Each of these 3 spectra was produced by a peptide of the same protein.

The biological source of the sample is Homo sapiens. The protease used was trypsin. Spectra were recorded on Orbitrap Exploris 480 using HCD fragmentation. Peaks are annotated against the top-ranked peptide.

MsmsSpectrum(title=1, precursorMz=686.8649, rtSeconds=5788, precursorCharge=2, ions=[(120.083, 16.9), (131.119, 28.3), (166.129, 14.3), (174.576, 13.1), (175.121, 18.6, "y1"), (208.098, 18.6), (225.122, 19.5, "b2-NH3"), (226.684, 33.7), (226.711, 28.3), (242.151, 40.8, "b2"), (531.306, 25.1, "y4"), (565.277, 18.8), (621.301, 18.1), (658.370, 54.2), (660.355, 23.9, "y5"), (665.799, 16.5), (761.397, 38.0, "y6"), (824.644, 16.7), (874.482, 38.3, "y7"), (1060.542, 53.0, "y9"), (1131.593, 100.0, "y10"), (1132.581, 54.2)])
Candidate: IQAGELTEGIWR
Estimated confidence: 99%

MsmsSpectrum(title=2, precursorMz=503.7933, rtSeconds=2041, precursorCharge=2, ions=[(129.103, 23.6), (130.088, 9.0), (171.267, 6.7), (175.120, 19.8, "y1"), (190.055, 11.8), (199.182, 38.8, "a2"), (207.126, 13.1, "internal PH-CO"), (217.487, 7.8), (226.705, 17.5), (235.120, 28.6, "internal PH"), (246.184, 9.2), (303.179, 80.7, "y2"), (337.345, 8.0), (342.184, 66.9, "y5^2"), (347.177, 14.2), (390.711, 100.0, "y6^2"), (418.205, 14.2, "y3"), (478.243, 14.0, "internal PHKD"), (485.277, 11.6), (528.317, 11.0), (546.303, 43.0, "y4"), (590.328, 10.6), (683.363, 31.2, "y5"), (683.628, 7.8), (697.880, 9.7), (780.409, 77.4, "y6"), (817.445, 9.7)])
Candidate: LLPHKDQR
Estimated confidence: 99%

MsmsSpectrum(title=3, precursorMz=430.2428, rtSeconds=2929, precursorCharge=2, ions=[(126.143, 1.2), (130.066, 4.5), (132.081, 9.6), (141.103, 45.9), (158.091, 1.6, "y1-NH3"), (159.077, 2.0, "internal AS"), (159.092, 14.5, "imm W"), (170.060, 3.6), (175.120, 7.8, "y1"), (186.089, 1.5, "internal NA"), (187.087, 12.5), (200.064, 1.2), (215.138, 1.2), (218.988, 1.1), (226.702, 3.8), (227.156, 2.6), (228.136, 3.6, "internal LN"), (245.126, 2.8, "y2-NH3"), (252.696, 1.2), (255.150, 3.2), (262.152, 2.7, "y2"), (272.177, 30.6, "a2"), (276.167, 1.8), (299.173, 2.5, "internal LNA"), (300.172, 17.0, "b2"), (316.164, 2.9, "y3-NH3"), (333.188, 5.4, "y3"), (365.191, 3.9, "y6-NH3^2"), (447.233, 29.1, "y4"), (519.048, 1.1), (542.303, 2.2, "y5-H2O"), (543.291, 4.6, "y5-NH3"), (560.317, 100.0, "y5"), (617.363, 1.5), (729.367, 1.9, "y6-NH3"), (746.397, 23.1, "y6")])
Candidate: LWLNASR
Estimated confidence: 99%

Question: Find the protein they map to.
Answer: FACT complex subunit SSRP1 (SSRP1, Q08945).

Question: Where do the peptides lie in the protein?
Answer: IQAGELTEGIWR (43-54), LLPHKDQR (244-251), LWLNASR (556-562).

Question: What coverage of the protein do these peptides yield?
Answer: 4% coverage, from 27 of 709 residues.